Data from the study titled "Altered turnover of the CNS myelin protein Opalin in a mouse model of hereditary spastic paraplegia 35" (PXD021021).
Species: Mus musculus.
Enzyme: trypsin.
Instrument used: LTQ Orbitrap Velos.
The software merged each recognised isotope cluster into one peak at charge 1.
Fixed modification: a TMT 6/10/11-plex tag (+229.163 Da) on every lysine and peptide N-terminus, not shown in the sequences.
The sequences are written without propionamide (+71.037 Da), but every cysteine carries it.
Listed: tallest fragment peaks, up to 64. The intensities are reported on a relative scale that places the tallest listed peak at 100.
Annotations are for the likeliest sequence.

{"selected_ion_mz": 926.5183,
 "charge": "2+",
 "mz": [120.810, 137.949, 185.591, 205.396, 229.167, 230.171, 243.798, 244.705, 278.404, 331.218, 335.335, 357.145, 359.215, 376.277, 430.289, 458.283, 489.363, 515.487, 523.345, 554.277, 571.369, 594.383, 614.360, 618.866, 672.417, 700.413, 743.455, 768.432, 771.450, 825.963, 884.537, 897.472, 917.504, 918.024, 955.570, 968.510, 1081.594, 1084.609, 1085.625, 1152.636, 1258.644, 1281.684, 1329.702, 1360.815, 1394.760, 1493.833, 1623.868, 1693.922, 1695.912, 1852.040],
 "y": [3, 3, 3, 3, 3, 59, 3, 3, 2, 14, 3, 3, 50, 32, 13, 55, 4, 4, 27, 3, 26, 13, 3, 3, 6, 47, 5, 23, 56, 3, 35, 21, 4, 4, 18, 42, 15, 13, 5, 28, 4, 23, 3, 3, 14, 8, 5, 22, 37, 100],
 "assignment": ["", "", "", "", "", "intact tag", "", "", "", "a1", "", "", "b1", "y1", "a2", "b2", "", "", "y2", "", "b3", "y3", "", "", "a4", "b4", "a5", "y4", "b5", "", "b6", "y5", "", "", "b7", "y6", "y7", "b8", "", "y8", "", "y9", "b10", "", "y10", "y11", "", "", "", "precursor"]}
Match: EVIEAIAECAFK
How sure: secure, 99%
Modified residues: only the fixed ones | Chemical formula: C78[13C]8H140N16[15N]2O24S | Monoisotopic mass: 1851.0218 Da | Error: +0.2 ppm | Explained intensity: 85% | Bond coverage: 11 of 11 | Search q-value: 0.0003 | Neutral mass: 1851.022 Da | Residues the ladder does not order: none